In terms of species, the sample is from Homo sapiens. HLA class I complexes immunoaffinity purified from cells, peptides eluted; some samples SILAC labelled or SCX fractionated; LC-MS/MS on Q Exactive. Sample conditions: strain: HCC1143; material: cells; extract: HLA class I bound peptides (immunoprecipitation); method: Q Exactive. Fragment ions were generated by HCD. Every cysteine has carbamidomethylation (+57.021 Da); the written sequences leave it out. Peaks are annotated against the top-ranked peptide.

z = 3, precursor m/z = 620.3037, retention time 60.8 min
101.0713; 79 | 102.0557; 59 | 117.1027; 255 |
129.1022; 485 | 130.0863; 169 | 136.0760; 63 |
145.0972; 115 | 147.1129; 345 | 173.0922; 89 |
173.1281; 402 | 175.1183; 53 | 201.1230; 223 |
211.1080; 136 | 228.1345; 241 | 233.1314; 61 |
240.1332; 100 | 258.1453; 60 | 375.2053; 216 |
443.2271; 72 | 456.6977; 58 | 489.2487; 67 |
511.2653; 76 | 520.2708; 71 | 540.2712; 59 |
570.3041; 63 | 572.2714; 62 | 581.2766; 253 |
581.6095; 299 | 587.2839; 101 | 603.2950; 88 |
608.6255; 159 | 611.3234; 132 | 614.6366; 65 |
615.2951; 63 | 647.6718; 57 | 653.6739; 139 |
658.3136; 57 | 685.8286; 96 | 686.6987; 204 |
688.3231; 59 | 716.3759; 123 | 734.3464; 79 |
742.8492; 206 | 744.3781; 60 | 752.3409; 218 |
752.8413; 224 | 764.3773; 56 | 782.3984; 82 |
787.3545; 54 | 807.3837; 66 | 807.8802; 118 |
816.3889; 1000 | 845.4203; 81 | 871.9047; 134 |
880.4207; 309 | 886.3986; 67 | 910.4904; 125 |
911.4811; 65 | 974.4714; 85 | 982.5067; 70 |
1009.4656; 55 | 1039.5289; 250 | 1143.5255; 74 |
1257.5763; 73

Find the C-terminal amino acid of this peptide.
Residue: lysine (K).

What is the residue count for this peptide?
It contains 15 residues.

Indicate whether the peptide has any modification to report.
No modifications to list.

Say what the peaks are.
147.1129 [y1 +K] | 375.2053 [y3 +PM] | 489.2487 [y4 +N] | 603.2950 [y5 +N] | 716.3759 [y6 +L] | 845.4203 [y7 +E] | 974.4714 [y8 +E] | 752.3409 [y12^2] | 816.3889 [y13^2 +K] | 880.4207 [y14^2 +Q] | 587.2839 [y14^3] | 228.1345 [b2 +VQ] | 443.2271 [b7^2] | 1143.5255 [b9 +EE] | 572.2714 [b9^2] | 685.8286 [b11^2 +LN] | 742.8492 [b12^2 +N] | 129.1022 [y1-H2O] | 130.0863 [y1-NH3] | 807.3837 [y13-H2O^2] | 807.8802 [y13-NH3^2] | 871.9047 [y14-NH3^2] | 211.1080 [b2-NH3] | 734.3464 [b12-NH3^2] | 614.6366 [prec-NH3^3] | 240.1332 [internal-KE-H2O] | 258.1453 [internal-KE] | 101.0713 [immonium Q] | 102.0557 [immonium E] | 752.8413 [y12^2 M+1]

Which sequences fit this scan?
VQKEREDEELNNPMK
Conf.: very strong